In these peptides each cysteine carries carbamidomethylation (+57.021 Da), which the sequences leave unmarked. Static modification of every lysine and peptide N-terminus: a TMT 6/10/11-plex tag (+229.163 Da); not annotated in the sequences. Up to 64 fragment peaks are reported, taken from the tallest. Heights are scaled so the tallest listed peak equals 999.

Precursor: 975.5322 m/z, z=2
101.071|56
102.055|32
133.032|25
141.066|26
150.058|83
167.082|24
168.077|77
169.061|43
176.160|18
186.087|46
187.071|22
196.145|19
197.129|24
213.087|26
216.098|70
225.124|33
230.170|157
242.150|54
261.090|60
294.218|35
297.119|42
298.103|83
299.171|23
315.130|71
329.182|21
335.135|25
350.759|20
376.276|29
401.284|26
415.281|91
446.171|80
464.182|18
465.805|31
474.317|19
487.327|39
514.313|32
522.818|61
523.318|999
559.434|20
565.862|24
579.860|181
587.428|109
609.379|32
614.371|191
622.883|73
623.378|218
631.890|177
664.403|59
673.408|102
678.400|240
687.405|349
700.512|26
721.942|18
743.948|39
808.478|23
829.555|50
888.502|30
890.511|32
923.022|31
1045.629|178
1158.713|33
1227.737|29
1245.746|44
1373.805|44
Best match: KLETDISQIQGEM (99%)
PTMs: only the fixed ones
Monoisotopic mass: 1949.0545 Da
Share of listed intensity explained: 48%
Measured neutral mass: 1949.050 Da
Order not fixed by the main ion series: T4-D5, Q10-E12
Peak labels:
687.405  b8 2+
678.400  b8-H2O 2+
623.378  b7 2+
614.371  b7-H2O 2+
579.860  b6 2+
1045.629  b5
230.170  tag ion
587.428  b1
150.058  y1
446.171  y4-H2O
315.130  internal QGE
261.090  y2-H2O
101.071  imm. Q
829.555  b3
1373.805  b8
1245.746  b7
297.119  internal QGE-H2O
743.948  b9 2+
1158.713  b6
102.055  imm. E
1227.737  b7-H2O
700.512  b2
299.171  internal IQG
329.182  internal ISQ
559.434  a1
464.182  y4

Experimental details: This sample is of Mus musculus origin. Sample details: strain: C57BL/6 background; material: tibialis anterior muscle; health: mixed: healthy and Duchenne muscular dystrophy models; time: 16 weeks of age; multiplexed genotypes: wild type, mdx, mdx52 (3 mice each); fraction: IEF fraction 25. The digest was prepared with trypsin. The instrument in this experiment was Q Exactive; ions were fragmented by HCD.